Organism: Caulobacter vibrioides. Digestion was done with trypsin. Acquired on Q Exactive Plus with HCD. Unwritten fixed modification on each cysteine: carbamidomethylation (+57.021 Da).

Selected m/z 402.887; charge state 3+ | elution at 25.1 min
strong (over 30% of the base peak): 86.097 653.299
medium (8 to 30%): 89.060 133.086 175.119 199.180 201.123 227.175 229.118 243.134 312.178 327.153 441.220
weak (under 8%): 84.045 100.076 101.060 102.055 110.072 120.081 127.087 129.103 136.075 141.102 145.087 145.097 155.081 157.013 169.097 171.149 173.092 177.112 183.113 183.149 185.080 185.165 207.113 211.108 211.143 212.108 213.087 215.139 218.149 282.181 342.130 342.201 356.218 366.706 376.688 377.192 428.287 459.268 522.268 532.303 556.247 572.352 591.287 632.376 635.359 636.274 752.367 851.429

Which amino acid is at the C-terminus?
That is arginine (R).

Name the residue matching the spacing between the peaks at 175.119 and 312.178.
The residue matching the gap of 137.059 is histidine (H), residue mass 137.059.

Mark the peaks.
84.045 -> E-H2O immonium, 86.097 -> L/I immonium, 102.055 -> E immonium, 110.072 -> H immonium, 175.119 -> y1, 199.180 -> a2, 201.123 -> internal EV-CO, 211.108 -> internal EV-H2O, 212.108 -> y3-H2O^2, 213.087 -> internal PD, 215.139 -> internal LE-CO, 227.175 -> b2, 229.118 -> internal EV, 243.134 -> internal LE, 312.178 -> y2, 327.153 -> y5^2, 342.130 -> internal PDE, 342.201 -> internal LEV, 356.218 -> b3, 376.688 -> y6^2, 441.220 -> y3, 556.247 -> y4, 636.274 -> y5-NH3, 653.299 -> y5, 752.367 -> y6, 851.429 -> y7

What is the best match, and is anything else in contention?
1. ILEVVPDEHR | secure

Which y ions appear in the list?
y1, y2, y3, y4, y5, y6 and y7.